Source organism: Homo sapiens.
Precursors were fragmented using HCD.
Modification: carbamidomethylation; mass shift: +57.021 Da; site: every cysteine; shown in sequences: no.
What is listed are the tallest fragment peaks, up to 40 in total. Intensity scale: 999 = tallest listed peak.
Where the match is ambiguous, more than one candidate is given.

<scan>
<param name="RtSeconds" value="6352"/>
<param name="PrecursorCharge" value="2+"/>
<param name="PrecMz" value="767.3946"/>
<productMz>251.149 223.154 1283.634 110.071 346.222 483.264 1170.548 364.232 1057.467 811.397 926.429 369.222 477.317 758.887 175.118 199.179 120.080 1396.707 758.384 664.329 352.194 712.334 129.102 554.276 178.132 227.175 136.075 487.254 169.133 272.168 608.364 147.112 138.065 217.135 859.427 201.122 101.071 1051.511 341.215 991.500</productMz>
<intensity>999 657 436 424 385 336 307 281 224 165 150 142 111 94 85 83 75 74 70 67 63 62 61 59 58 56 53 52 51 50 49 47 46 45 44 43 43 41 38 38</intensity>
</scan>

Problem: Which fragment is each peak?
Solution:
mz,ion
110.071,imm H
175.118,y1
199.179,internal LI-CO
223.154,a2
227.175,internal LI
251.149,b2
272.168,y2
346.222,b3-H2O
352.194,y3-NH3
364.232,b3
369.222,y3
477.317,b4
483.264,y4
712.334,y6
758.384,parent-H2O^2
758.887,parent-H2O^2 M+1
811.397,y7
926.429,y8
1051.511,b9
1057.467,y9
1170.548,y10
1283.634,y11
1396.707,y12

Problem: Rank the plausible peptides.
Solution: HLILMDVNDNPPR
Estimated confidence: 99%
Could also be: -

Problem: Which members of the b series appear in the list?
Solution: b2, b3, b4 and b9.

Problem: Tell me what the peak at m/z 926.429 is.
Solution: At m/z 926.429: y8, corresponding to the last 8 residues (DVNDNPPR), charge 1+.

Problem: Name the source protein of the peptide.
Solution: Cadherin-17 (CDH17, Q12864), residues 654 to 666.